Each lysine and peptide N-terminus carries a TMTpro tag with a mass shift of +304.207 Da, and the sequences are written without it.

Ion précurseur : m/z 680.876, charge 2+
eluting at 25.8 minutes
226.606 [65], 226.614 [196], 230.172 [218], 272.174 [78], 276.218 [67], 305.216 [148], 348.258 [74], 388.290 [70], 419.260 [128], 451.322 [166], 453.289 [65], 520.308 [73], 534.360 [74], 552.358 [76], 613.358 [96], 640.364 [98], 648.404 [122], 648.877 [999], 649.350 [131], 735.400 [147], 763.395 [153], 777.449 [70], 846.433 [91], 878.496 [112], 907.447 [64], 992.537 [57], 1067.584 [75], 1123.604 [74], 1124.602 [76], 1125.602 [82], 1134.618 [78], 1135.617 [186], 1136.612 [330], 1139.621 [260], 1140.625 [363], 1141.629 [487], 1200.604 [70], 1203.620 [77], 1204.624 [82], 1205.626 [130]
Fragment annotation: y1 +K 451.322, b1 +N 419.260, b5 763.395, y2-CH4SO 534.360, y6-CH4SO 878.496, b6-CH4SO 846.433, a5 735.400, precursor-CH4SO^2 648.877, cleaved tag 305.216
Candidate: NGTGEM[+15.9949]K
Confidence: 0.55
Competing matches: n/a
Precursor neutral mass: 1359.737 Da

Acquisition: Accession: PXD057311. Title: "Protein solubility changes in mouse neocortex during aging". Sample origin: Mus musculus. Conditions of this sample: run type: fraction series; material: neocortex; fraction: basic pH fraction 64. The protease here was trypsin. The fragmentation method was HCD, and the measurements were made on Orbitrap Exploris 480.